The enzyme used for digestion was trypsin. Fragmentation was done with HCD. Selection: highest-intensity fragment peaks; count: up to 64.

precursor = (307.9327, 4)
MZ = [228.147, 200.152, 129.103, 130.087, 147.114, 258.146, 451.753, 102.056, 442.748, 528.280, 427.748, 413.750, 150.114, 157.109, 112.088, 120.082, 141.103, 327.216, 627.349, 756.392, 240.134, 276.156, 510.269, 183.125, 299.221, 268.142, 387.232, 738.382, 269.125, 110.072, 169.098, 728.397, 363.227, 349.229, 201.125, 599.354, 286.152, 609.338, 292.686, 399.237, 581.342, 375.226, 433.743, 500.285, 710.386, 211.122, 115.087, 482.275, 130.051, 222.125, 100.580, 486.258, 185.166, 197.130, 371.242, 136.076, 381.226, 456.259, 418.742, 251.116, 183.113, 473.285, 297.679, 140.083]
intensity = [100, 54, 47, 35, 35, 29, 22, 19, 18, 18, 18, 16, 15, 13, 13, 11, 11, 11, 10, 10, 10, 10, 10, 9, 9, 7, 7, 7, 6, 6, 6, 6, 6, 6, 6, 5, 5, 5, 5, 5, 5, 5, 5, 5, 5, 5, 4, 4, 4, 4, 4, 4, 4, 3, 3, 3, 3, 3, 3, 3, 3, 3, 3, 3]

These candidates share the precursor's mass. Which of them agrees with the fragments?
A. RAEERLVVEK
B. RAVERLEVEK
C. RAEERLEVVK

Candidate B. A count of matched b and y ions gives 5 for A, 10 for B and 2 for C.

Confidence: near certain, 99%
Assignments: {"102.056": "imm. E", "112.088": "imm. R-NH3", "129.103": "y1-H2O", "130.087": "y1-NH3", "147.114": "y1", "200.152": "a2", "211.122": "b2-NH3", "228.147": "b2", "258.146": "y2-H2O", "268.142": "int ER-H2O", "276.156": "y2", "286.152": "int ER", "297.679": "b5-H2O^2", "299.221": "a3", "327.216": "b3", "363.227": "b6^2", "375.226": "y3", "381.226": "int ERL-H2O", "387.232": "y6^2", "399.237": "int ERL", "418.742": "b7-H2O^2", "427.748": "b7^2", "442.748": "y7-H2O^2", "451.753": "y7^2", "456.259": "b4", "486.258": "y4-H2O", "528.280": "int ERLE"}